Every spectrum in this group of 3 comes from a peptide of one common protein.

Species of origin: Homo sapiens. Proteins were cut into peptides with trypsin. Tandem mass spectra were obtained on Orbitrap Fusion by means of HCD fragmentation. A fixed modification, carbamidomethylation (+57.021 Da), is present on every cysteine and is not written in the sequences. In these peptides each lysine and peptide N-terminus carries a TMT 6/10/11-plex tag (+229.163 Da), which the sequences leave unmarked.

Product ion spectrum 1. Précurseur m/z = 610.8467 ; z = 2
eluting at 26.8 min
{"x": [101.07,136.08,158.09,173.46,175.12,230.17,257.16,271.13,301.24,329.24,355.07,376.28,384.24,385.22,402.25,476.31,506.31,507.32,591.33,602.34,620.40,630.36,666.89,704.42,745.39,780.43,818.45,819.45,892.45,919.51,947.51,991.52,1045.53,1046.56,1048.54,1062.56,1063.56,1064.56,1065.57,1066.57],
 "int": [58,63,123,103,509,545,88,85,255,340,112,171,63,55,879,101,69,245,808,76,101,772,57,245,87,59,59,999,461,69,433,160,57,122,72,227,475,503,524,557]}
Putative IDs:
* VFDLDQVR | 0.99
Interpreted peaks:
imm. Q 101.07
y1-17 158.09
y1 175.12
tag ion 230.17
y2-17 257.16
a1 301.24
b1 329.24
y3-18 384.24
y3-17 385.22
y3 402.25
b2 476.31
b3 591.33
y5 630.36
b4 704.42
y6 745.39
b5 819.45
y7 892.45
a6 919.51
b6 947.51

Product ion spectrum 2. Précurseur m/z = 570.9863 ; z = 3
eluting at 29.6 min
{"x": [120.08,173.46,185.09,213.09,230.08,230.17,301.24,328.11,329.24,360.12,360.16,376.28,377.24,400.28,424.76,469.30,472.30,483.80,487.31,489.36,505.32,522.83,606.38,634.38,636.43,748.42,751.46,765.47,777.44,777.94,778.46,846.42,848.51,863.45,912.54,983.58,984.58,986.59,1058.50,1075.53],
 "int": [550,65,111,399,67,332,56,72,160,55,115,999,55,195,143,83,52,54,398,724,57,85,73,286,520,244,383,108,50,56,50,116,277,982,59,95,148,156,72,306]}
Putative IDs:
* VASFNDPDFLK | 0.99
Interpreted peaks:
imm. F 120.08
internal DP-28 185.09
internal DP 213.09
internal ND 230.08
tag ion 230.17
a1 301.24
internal DPD 328.11
b1 329.24
internal PDF 360.16
y1 376.28
b2 400.28
y5^2 424.76
b3-18 469.30
b3 487.31
y2 489.36
a4 606.38
b4 634.38
y3 636.43
b5 748.42
y4 751.46
b6-17 846.42
y5 848.51
b6 863.45
b8-17 1058.50
b8 1075.53

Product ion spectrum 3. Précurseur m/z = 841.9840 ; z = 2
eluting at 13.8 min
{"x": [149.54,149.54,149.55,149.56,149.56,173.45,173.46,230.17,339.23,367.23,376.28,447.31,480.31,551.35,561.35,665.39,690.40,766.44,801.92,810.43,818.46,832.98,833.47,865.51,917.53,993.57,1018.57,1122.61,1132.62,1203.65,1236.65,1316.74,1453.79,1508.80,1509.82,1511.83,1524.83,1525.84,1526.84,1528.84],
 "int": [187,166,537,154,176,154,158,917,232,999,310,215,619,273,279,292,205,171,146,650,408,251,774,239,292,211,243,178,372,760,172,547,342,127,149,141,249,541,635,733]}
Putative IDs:
* HLANTVQENAK | 0.99
Interpreted peaks:
tag ion 230.17
a1 339.23
b1 367.23
y1 376.28
y2 447.31
b2 480.31
b3 551.35
y3 561.35
b4 665.39
y4 690.40
b5 766.44
y5 818.46
p-18^2 832.98
p-17^2 833.47
b6 865.51
y6 917.53
b7 993.57
y7 1018.57
b8 1122.61
y8 1132.62
y9 1203.65
b9 1236.65
y10 1316.74

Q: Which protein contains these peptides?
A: Dynein axonemal heavy chain 10 (DNAH10, Q8IVF4).